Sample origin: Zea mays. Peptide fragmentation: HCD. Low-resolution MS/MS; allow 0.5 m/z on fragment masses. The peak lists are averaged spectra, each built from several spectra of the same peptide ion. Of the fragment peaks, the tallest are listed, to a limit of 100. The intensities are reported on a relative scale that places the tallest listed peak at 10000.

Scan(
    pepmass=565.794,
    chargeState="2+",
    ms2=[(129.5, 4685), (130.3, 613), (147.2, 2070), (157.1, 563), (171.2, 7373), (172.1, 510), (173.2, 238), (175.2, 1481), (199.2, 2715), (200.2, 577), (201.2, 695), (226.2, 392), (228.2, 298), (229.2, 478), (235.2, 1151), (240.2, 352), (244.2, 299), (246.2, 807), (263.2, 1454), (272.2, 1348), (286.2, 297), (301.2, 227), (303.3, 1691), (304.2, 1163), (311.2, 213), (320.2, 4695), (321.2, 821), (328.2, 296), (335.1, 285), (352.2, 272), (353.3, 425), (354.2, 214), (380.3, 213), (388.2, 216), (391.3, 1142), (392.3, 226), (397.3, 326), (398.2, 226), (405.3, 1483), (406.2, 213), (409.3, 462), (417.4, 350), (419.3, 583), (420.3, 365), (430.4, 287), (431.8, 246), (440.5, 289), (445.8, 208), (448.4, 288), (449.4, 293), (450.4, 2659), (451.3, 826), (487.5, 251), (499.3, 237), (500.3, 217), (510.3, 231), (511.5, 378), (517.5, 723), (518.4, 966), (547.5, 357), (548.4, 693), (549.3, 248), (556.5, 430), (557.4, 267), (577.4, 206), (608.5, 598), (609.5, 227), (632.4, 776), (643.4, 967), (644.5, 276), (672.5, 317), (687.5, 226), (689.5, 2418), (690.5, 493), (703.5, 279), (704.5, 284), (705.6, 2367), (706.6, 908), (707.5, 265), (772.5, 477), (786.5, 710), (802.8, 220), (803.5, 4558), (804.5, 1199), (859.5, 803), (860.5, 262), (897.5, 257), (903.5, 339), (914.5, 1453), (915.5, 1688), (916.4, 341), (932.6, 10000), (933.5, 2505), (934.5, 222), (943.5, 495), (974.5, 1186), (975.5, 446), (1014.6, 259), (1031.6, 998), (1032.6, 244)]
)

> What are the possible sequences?
VVENGNLTER - very high, 99%

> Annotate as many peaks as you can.
m/z 171.2: a2
m/z 175.2: y1
m/z 199.2: b2
m/z 286.2: y2-H2O
m/z 304.2: y2
m/z 328.2: b3
m/z 405.3: y3
m/z 406.2: y3 13C
m/z 499.3: b5
m/z 518.4: y4
m/z 632.4: y5
m/z 689.5: y6
m/z 690.5: y6 13C
m/z 786.5: y7-NH3
m/z 803.5: y7
m/z 804.5: y7 13C
m/z 914.5: y8-H2O
m/z 915.5: y8-NH3
m/z 916.4: y8-NH3 13C
m/z 932.6: y8
m/z 933.5: y8 13C
m/z 1014.6: y9-NH3
m/z 1031.6: y9
m/z 1032.6: y9 13C